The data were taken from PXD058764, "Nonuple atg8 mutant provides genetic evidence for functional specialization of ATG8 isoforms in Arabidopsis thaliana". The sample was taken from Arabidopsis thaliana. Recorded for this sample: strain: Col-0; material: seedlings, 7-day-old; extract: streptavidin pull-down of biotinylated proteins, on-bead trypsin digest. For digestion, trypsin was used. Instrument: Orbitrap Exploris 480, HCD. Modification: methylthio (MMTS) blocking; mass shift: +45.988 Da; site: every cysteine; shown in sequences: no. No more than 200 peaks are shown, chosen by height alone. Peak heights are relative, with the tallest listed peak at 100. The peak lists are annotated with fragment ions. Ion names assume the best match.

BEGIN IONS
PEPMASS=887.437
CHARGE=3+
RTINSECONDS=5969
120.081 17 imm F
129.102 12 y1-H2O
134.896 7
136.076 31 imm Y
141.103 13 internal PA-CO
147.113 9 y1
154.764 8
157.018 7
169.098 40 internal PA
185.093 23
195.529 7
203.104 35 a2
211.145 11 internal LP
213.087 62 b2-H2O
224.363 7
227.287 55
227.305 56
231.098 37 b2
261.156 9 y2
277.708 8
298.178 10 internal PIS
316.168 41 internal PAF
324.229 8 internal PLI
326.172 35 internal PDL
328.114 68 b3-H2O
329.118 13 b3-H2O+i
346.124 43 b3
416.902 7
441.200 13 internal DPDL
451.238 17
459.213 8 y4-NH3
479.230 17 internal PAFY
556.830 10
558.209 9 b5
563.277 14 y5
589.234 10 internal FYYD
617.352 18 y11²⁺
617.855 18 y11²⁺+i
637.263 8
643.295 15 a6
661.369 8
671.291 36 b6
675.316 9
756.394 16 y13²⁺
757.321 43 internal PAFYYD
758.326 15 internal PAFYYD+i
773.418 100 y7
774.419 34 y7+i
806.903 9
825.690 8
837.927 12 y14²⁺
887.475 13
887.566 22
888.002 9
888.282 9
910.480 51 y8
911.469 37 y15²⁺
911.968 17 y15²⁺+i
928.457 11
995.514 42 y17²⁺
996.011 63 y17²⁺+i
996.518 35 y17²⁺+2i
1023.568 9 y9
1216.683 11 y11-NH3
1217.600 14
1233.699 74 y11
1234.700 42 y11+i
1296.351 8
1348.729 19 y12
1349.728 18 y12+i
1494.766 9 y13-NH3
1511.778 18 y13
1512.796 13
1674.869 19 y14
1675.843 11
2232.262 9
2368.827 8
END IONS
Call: TEDPDLPAFYYDPLIHPISNTNK
Conf.: 99%
Mods: none
Formula: C122H178N28O39
Theoretical neutral mass: 2659.2806 Da
Backbone bonds with an ion: 15 of 22
Neutral mass: 2659.289 Da
Stretches of unproven order: T1-E2, P4-D5, P7-A8, P13-L14, P17-I18, S19-T21